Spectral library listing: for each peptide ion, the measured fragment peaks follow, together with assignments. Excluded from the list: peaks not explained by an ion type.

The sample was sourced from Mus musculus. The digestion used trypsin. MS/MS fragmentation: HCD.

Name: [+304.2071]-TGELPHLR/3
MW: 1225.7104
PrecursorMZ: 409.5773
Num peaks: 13
175.1189 288 y1
213.1344 164 y3^2+
261.6610 293 y4^2+
288.2032 203 y2
305.2142 706 cleaved tag
406.2624 155 b1
425.2619 315 y3
463.2836 285 b2
505.2887 73 y4-NH3
522.3144 979 y4
564.3316 264 a3
592.3259 999 b3
705.4069 160 b4
Confidence: 99%

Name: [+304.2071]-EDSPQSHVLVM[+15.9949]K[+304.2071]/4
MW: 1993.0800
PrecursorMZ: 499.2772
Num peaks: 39
225.0982 63 internal SH
226.1187 72 internal PQ
267.6822 406 y2-CH4SO^2+
291.1679 59 y2-NH3^2+
299.6812 165 y2^2+
305.2141 259 cleaved tag
317.2163 61 y3-CH4SO^2+
324.1667 94 internal SHV
349.2152 93 y3^2+
434.2572 181 b1
450.2095 80 internal PQSH
451.3203 922 y1
453.5981 87 y9^3+
534.2582 247 b7-H2O^2+
534.3575 385 y2-CH4SO
535.3343 57 y7-CH4SO^2+
543.2632 503 b7^2+
549.2840 999 b2
567.3362 55 y7^2+
583.7911 102 b8-H2O^2+
592.7973 833 b8^2+
598.3555 501 y2
608.3190 69 a3
618.3047 122 b3-H2O
622.8565 56 y8-NH3^2+
633.4258 133 y3-CH4SO
636.3157 631 b3
640.3345 75 b9-H2O^2+
647.8945 91 y9-CH4SO^2+
649.3389 769 b9^2+
662.3646 98 internal PQSHVL
679.8938 206 y9^2+
697.4251 119 y3
698.8734 349 b10^2+
746.5096 109 y4-CH4SO
810.5072 145 y4
861.4277 65 b5
930.4485 76 b6-H2O
948.4583 146 b6
Confidence: 99%